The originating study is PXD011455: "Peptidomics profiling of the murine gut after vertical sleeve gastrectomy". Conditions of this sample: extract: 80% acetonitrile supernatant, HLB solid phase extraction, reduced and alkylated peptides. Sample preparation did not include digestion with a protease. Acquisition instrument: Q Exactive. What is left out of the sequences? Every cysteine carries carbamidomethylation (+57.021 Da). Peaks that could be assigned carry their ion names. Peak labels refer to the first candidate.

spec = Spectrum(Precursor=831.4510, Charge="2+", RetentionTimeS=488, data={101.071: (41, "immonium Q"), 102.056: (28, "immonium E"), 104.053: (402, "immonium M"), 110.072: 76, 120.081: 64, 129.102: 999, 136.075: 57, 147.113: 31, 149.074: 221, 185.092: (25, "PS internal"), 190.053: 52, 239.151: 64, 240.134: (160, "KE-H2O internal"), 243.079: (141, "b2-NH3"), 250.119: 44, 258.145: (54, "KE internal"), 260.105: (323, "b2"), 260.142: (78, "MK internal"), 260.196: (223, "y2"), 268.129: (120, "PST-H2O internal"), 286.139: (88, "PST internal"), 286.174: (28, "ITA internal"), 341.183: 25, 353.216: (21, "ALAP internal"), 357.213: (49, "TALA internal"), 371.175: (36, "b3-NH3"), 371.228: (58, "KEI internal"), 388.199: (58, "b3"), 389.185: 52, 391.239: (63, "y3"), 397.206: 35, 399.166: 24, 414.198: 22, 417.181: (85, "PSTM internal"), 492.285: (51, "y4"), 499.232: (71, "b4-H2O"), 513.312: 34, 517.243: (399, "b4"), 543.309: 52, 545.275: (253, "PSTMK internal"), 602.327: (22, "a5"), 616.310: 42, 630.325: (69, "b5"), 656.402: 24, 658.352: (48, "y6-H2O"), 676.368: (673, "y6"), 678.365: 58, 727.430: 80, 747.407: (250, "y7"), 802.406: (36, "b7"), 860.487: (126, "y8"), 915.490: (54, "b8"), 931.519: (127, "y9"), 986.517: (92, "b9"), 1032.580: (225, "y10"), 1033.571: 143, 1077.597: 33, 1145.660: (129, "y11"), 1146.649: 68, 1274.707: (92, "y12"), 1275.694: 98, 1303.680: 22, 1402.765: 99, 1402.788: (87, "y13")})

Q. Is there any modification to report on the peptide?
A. Nope.

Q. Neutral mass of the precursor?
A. Using (m/z − 1.00728) × 2, the mass is 1660.887 Da.

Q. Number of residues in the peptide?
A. Length: 15 residues.

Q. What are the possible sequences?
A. MQKEITALAPSTMKI
Reliability: almost certain, 99%
Could also be: none

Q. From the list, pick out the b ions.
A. b2, b3, b4, b5, b7, b8 and b9.

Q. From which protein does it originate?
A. Actin, cytoplasmic 2 (Actg1, P63260), residues 313 to 327 (not unique: other genes encoding it, 5).

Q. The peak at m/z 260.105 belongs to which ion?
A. What appears at m/z 260.105 is b2, namely the first 2 residues (MQ), charge 1+.

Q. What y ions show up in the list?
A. y2, y3, y4, y6, y7, y8, y9, y10, y11, y12 and y13.